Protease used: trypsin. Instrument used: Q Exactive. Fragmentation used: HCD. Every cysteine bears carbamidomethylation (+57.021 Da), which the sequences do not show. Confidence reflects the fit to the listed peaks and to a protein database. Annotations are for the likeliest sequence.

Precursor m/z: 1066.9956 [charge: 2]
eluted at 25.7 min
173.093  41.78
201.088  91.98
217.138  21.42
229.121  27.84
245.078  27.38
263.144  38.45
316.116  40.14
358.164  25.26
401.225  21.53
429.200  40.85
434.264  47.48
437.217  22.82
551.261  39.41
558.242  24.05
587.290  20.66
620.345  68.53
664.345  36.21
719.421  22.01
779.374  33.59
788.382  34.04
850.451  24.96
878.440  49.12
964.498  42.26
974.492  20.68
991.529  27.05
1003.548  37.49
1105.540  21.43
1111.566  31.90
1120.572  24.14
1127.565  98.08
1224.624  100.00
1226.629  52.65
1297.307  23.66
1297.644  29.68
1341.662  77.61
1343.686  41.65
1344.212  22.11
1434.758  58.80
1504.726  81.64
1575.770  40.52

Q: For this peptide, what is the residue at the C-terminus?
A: Lysine [K].

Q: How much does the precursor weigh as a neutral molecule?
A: The neutral mass is 2131.977 Da, from (m/z − 1.00728) × 2.

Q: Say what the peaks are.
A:
- y4, 434.26
- y5 +W, 620.35
- y6 +V, 719.42
- y7 +M, 850.45
- y8 +N, 964.50
- y9 +Y, 1127.57
- y10 +V, 1226.63
- y11 +D, 1341.66
- y12 +Y, 1504.73
- y13 +A, 1575.77
- y13++, 788.38
- b2 +AE, 201.09
- b4 +LD, 429.20
- b5 +E, 558.24
- y13-H2O++, 779.37
- a2, 173.09
- internal LD, 229.12
- internal DE, 245.08
- internal DEA, 316.12
- internal ELD, 358.16

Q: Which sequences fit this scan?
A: AELDEAYDVYNMVWSTVK
Confidence: probable, 90%

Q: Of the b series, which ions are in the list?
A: b2, b4 and b5.

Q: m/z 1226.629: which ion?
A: That's y10 at m/z 1226.629, in other words the last 10 residues (VYNMVWSTVK), charge 1+.

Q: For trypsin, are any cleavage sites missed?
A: Count: 0.